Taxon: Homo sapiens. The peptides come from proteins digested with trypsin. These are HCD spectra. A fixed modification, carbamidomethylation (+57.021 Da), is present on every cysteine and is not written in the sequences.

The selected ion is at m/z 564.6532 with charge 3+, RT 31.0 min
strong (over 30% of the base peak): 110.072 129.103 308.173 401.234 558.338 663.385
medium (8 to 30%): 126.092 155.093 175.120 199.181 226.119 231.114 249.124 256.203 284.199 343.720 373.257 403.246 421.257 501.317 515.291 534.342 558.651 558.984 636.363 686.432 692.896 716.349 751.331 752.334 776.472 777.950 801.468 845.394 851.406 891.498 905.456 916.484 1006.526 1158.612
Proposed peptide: [Acetyl]-HKIIELDDKGQVVR (fairly high)
Modified residues: acetylation on the N-terminus; Formula: C74H126N22O23; Monoisotopic mass: 1690.9366 Da; Error: +0.7 ppm; Bond coverage: 11 of 13; Protein: Gamma-butyrobetaine dioxygenase (BBOX1, O75936); Protein's organism: Homo sapiens; Precursor neutral mass: 1690.938 Da; Order not fixed by the main ion series: H1-K2
Annotated peaks: 175.120 y1 | 373.257 y3 | 501.317 y4 | 558.338 y5 | 686.432 y6 | 343.720 y6²⁺ | 801.468 y7 | 401.234 y7²⁺ | 916.484 y8 | 515.291 y9²⁺ | 1158.612 y10 | 692.896 y12²⁺ | 308.173 b2 | 421.257 b3 | 534.342 b4 | 663.385 b5 | 776.472 b6 | 891.498 b7 | 1006.526 b8 | 403.246 b3-H2O | 558.651 prec-H2O³⁺ | 558.984 prec-NH3³⁺ | 110.072 Imm-H